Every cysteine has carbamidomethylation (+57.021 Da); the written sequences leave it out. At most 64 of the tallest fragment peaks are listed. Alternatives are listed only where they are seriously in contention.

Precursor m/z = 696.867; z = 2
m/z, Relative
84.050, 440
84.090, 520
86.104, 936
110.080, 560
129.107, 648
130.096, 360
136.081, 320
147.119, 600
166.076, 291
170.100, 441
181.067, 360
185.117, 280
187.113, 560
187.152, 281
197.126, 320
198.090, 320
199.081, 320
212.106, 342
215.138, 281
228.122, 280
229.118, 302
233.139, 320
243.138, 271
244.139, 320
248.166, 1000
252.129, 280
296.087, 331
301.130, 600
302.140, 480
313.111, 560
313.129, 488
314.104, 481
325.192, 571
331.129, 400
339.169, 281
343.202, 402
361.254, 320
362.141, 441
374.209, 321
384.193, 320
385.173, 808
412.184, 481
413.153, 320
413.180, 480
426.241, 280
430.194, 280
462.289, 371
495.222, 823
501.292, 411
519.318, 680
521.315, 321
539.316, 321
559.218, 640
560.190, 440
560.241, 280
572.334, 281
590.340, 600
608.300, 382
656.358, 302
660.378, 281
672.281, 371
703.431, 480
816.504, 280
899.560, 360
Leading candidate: QSDVM(ox)IIAGTLTK (prob. 99%)
Modified residues: oxidation on M5
Calculated monoisotopic mass: 1391.7330 Da
Matched intensity: 40%
Cleavages seen: 9 of 12
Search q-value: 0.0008
Organism: Helicobacter pylori
Measured neutral mass: 1391.719 Da
Explained peaks: 198.090 b2-H2O+, 248.166 y2+, 302.140 internal SDV, 313.111 b3-H2O+, 314.104 b3-NH3+, 331.129 b3+, 343.202 internal IAGT, 361.254 y3+, 362.141 internal DVM(ox), 374.209 internal M(ox)II, 412.184 b4-H2O+, 413.180 b4-NH3+, 430.194 b4+, 462.289 y4+, 501.292 y5-H2O+, 519.318 y5+, 559.218 b5-H2O+, 560.190 b5-NH3+, 572.334 y6-H2O+, 590.340 y6+, 672.281 b6-H2O+, 703.431 y7+, 816.504 y8+, 899.560 y9-CH4SO+

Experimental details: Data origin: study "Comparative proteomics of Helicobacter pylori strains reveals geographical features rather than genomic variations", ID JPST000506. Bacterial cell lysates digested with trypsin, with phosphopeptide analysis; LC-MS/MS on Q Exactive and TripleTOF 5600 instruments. Experimental condition: organism: Helicobacter pylori. The protease here was trypsin.